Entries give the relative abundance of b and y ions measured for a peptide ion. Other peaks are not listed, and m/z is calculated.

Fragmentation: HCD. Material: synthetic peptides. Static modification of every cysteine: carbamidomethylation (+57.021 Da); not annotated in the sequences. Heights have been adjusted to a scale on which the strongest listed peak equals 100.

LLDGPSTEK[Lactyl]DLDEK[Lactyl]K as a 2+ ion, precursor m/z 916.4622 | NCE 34
147.1128 36% [y1]
227.1754 41% [b2]
342.2024 19% [b3]
347.2289 78% [y2]
476.2715 46% [y3]
591.2985 56% [y4]
704.3825 56% [y5]
717.3539 63% [y11^2]
745.8647 38% [y12^2]
803.3781 25% [y13^2]
819.4094 91% [y6]
1019.5255 100% [y7]
1148.5681 73% [y8]
1249.6158 82% [y9]
1336.6478 45% [y10]
1433.7006 49% [y11]
1490.7220 63% [y12]
1605.7490 65% [y13]

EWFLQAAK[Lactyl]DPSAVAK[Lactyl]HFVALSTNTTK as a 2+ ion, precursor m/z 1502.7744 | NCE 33
316.1292 100% [b2]
463.1976 93% [b3]
576.2817 25% [b4]
651.3308 42% [y6]
835.4520 68% [y8]
922.4993 25% [y17^2]
1081.5887 58% [y10]
1218.6477 65% [y11]
1843.9912 66% [y17]

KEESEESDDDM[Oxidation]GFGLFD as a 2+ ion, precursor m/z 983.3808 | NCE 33
258.1448 21% [b2]
281.1132 100% [y2]
387.1874 23% [b3]
656.2301 14% [b11^2]
732.3046 28% [b6]
786.7858 18% [b14^2]
934.3636 24% [b8]
1049.3905 24% [b9]
1164.4175 31% [b10]
1311.4529 17% [b11]
1368.4744 34% [b12]
1572.5642 27% [b14]

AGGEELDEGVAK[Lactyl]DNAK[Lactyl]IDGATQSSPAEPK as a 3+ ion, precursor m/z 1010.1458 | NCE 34
147.1128 16% [y1]
244.1656 100% [y2]
315.1299 11% [b4]
373.2082 18% [y3]
444.1725 21% [b5]
541.2980 72% [y5]
628.3301 36% [y6]
672.2835 10% [b7]
715.3621 47% [y7]
786.3992 8% [y15^2]
801.3261 11% [b8]
843.4207 26% [y8]
858.3476 13% [b9]
944.4683 40% [y9]
957.4160 16% [b10]
1072.5270 45% [y11]
1187.5538 88% [y12]
1300.6379 41% [y13]
1528.6761 13% [b15]

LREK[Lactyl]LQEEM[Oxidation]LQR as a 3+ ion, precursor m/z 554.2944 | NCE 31
175.1190 69% [y1]
270.1924 6% [b2]
282.1521 12% [y4^2]
300.1792 36% [b4^2]
303.1775 34% [y2]
356.7213 17% [b5^2]
399.2350 12% [b3]
416.2616 72% [y3]
420.7505 7% [b6^2]
475.2240 2% [y7^2]
485.2718 22% [b7^2]
549.7931 2% [b8^2]
563.2970 27% [y4]
599.3511 100% [b4]
623.3108 1% [b9^2]
692.3396 33% [y5]
696.3454 1% [y10^2]
712.4352 61% [b5]
821.3822 43% [y6]
840.4938 21% [b6]
949.4407 5% [y7]
969.5364 5% [b7]
1062.5248 2% [y8]
1098.5790 5% [b8]
1245.6144 1% [b9]

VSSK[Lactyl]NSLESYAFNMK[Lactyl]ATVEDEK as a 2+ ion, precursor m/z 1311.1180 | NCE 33
147.1128 23% [y1]
187.1077 12% [b2]
276.1554 41% [y2]
391.1823 44% [y3]
520.2249 70% [y4]
588.2988 12% [b5]
619.2933 41% [y5]
720.3410 92% [y6]
791.3781 100% [y7]
991.4942 60% [y8]
1122.5347 49% [y9]
1236.5776 45% [y10]
1383.6461 50% [y11]
1454.6832 56% [y12]
1617.7465 28% [y13]
1704.7786 45% [y14]
1833.8212 21% [y15]

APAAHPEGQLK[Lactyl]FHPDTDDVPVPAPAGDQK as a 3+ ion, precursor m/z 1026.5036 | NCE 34
147.1128 6% [y1]
169.0972 33% [b2]
240.1343 39% [b3]
275.1714 18% [y2]
311.1714 17% [b4]
390.1983 4% [y3]
447.2198 11% [y4]
448.2303 52% [b5]
518.2569 7% [y5]
597.3117 6% [y12^2]
615.3097 100% [y6]
674.3256 8% [b7]
686.3468 11% [y7]
705.3490 6% [y14^2]
728.8702 12% [b13^2]
783.3995 100% [y8]
811.3889 4% [y16^2]
834.9101 4% [b15^2]
859.4057 5% [b9]
882.4680 4% [y9]
942.9474 5% [b17^2]
972.4897 10% [b10]
979.5208 43% [y10]
1000.4609 27% [b18^2]
1049.9951 18% [b19^2]
1078.5891 11% [y11]
1148.0557 9% [b21^2]
1172.6058 14% [b11]
1193.6161 6% [y12]
1232.1006 5% [b23^2]
1308.6431 4% [y13]
1315.6403 12% [y24^2]
1316.1455 18% [b25^2]
1319.6743 26% [b12]
1456.7332 19% [b13]
1621.7704 20% [y16]

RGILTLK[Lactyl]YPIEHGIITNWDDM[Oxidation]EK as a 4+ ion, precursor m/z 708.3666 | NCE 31
147.1128 20% [y1]
212.0990 2% [y3^2]
276.1554 7% [y2]
327.2139 3% [b3]
420.1656 1% [y6^2]
423.1908 12% [y3]
427.7766 14% [b7^2]
440.2980 16% [b4]
477.1871 4% [y7^2]
509.3082 9% [b8^2]
538.2177 9% [y4]
541.3456 37% [b5]
653.2447 40% [y5]
654.4297 68% [b6]
659.6401 7% [y16^3]
669.3057 5% [y11^2]
737.8352 19% [y12^2]
802.3565 4% [y13^2]
835.4174 4% [y20^3]
839.3240 14% [y6]
854.5458 90% [b7]
889.0222 2% [b15^2]
907.4249 100% [y15^2]
953.3669 24% [y7]
988.9565 54% [y16^2]
996.5675 20% [b17^2]
1017.6091 8% [b8]
1054.4146 7% [y8]
1089.0146 12% [y17^2]
1114.6619 2% [b9]
1356.7886 3% [b11]
1603.7057 2% [y13]
1813.8425 3% [y15]

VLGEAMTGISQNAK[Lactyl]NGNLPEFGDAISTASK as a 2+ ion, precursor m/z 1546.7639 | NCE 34
305.1819 16% [y3]
406.2296 24% [y4]
493.2617 59% [y5]
606.3457 16% [y6]
677.3828 35% [y7]
702.3491 11% [b7]
759.3705 11% [b8]
849.4312 21% [y9]
872.4546 11% [b9]
996.4996 21% [y10]
1222.5950 100% [y12]
1335.6791 14% [y13]
1506.7434 13% [y15]
1620.7864 18% [y16]

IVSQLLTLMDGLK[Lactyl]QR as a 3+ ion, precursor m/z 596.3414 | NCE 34
175.1190 16% [y1]
213.1598 17% [b2]
252.1505 3% [y3^2]
300.1918 3% [b3]
303.1775 20% [y2]
308.6925 2% [y4^2]
337.2032 2% [y5^2]
428.2504 14% [b4]
460.2369 2% [y7^2]
503.2936 52% [y3]
541.3344 20% [b5]
616.3777 12% [y4]
654.4185 4% [b6]
673.3992 81% [y5]
755.4662 8% [b7]
788.4261 100% [y6]
868.5502 3% [b8]
919.4666 54% [y7]
1032.5507 15% [y8]
1133.5983 17% [y9]
1246.6824 5% [y10]
1359.7665 4% [y11]